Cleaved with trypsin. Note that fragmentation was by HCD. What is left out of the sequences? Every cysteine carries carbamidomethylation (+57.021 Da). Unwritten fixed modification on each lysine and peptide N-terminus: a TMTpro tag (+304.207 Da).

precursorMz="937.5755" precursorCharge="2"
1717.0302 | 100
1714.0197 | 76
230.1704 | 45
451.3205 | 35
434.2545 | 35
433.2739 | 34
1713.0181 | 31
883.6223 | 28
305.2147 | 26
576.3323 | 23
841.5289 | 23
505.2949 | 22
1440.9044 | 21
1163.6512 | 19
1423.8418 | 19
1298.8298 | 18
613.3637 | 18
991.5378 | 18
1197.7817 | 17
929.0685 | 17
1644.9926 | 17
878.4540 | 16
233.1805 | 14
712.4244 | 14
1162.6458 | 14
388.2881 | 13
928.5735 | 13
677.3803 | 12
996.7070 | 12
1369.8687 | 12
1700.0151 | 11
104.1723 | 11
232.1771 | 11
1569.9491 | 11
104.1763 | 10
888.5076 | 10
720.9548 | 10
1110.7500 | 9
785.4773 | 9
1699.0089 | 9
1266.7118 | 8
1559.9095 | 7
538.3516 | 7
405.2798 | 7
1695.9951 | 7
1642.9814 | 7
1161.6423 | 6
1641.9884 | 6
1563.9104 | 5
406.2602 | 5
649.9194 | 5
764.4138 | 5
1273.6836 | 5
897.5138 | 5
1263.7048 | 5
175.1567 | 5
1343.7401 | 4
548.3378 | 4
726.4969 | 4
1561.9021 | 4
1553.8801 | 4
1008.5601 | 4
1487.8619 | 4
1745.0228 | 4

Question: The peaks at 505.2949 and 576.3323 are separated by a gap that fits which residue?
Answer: Taking the difference yields 71.0374, in agreement with alanine (A), residue mass 71.0371.

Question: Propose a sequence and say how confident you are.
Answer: EAATSNLKK
Confidence: 90%

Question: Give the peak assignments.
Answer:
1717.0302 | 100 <n/a>
1714.0197 | 76 <n/a>
230.1704 | 45 <n/a>
451.3205 | 35 <y1>
434.2545 | 35 <b1>
433.2739 | 34 <n/a>
1713.0181 | 31 <n/a>
883.6223 | 28 <y2>
305.2147 | 26 <intact tag>
576.3323 | 23 <b3>
841.5289 | 23 <n/a>
505.2949 | 22 <b2>
1440.9044 | 21 <y8>
1163.6512 | 19 <n/a>
1423.8418 | 19 <b8>
1298.8298 | 18 <y6>
613.3637 | 18 <n/a>
991.5378 | 18 <b7>
1197.7817 | 17 <y5>
929.0685 | 17 <precursor-NH3++>
1644.9926 | 17 <n/a>
878.4540 | 16 <b6>
233.1805 | 14 <n/a>
712.4244 | 14 <b8++>
1162.6458 | 14 <n/a>
388.2881 | 13 <n/a>
928.5735 | 13 <precursor-H2O++>
677.3803 | 12 <b4>
996.7070 | 12 <y3>
1369.8687 | 12 <y7>
1700.0151 | 11 <n/a>
104.1723 | 11 <n/a>
232.1771 | 11 <n/a>
1569.9491 | 11 <n/a>
104.1763 | 10 <n/a>
888.5076 | 10 <n/a>
720.9548 | 10 <y8++>
1110.7500 | 9 <y4>
785.4773 | 9 <n/a>
1699.0089 | 9 <n/a>
1266.7118 | 8 <n/a>
1559.9095 | 7 <n/a>
538.3516 | 7 <n/a>
405.2798 | 7 <n/a>
1695.9951 | 7 <n/a>
1642.9814 | 7 <n/a>
1161.6423 | 6 <n/a>
1641.9884 | 6 <n/a>
1563.9104 | 5 <n/a>
406.2602 | 5 <a1>
649.9194 | 5 <y6++>
764.4138 | 5 <b5>
1273.6836 | 5 <n/a>
897.5138 | 5 <n/a>
1263.7048 | 5 <n/a>
175.1567 | 5 <n/a>
1343.7401 | 4 <n/a>
548.3378 | 4 <a3>
726.4969 | 4 <n/a>
1561.9021 | 4 <n/a>
1553.8801 | 4 <n/a>
1008.5601 | 4 <n/a>
1487.8619 | 4 <n/a>
1745.0228 | 4 <n/a>

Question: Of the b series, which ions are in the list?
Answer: b1, b2, b3, b4, b5, b6, b7 and b8.

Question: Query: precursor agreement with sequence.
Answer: The calculated m/z is 937.5800, so the error is -4.8 ppm.